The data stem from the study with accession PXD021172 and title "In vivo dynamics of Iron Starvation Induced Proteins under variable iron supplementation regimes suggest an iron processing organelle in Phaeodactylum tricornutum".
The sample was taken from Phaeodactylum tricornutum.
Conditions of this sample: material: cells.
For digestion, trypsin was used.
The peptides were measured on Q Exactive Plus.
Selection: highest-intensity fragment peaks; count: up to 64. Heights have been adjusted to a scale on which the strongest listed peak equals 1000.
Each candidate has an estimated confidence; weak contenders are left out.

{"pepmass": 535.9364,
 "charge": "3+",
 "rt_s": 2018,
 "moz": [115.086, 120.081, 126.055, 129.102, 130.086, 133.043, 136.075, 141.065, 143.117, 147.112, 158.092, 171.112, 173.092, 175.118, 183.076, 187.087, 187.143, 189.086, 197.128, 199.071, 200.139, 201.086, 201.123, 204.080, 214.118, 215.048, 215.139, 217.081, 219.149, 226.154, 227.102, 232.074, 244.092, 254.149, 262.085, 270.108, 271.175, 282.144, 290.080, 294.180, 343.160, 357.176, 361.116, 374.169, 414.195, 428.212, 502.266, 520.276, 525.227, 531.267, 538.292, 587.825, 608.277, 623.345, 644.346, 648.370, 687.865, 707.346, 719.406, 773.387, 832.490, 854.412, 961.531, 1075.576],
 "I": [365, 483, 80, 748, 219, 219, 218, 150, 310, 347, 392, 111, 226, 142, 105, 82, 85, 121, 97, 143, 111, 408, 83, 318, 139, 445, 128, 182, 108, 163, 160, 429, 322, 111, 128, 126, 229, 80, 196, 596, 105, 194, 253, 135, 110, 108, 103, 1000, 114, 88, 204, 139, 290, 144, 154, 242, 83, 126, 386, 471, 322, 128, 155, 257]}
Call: AC(cam)EAVNELAKPEFK (confident)
Modified residues: carbamidomethylation on C2 | Elemental formula: C70H112N18O23S | Matched intensity: 51% | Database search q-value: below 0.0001 | Neutral mass: 1604.787 Da | Residues the ladder does not order: A1-C2, P11-E12
Peak assignments: 120.081 -> immonium F, 129.102 -> y1-H2O+, 130.086 -> y1-NH3+, 133.043 -> immonium C(cam), 147.112 -> y1+, 204.080 -> a2+, 232.074 -> b2+, 294.180 -> y2+, 343.160 -> internal-VNE, 357.176 -> internal-NEL, 361.116 -> b3+, 374.169 -> internal-PEF, 414.195 -> internal-EAVN, 428.212 -> internal-NELA, 502.266 -> y4-H2O+, 520.276 -> y4+, 538.292 -> y9++, 587.825 -> y10++, 623.345 -> y11++, 648.370 -> y5+, 687.865 -> y12++, 719.406 -> y6+, 832.490 -> y7+, 961.531 -> y8+, 1075.576 -> y9+